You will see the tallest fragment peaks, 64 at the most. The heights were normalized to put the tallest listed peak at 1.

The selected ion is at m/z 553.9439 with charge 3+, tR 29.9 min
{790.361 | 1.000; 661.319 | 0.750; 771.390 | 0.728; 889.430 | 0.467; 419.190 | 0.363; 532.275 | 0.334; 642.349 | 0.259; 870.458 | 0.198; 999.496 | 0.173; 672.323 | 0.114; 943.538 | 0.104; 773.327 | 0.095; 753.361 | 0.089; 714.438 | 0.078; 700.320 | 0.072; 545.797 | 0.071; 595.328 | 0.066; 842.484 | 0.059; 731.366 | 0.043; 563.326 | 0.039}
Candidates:
1) VKDGEIEVEEIDER (90%)
Modified residues: none
Theoretical neutral mass: 1658.7999 Da
Bond coverage: 6 of 13
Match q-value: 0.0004
Source protein: Dehydrodolichyl diphosphate synthase 2 (At5g58770, Q56Y11)
Location: 222-235
Observed mass: 1658.810 Da
Stretches of unproven order: V1-I6, D12-R14
Fragment assignments: 419.190: y3; 532.275: y4; 642.349: b6; 661.319: y5; 771.390: b7; 773.327: y6-NH3; 790.361: y6; 870.458: b8; 889.430: y7; 999.496: b9

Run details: Biological source: Arabidopsis thaliana. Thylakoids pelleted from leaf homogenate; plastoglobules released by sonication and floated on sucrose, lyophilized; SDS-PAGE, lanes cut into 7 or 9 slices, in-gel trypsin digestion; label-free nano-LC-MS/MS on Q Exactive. Recorded for this sample: strain: Col-0; time: 2.5 weeks growth; medium: soil, 16 hour photoperiod. The sample was digested using trypsin. Note that the instrument was Q Exactive.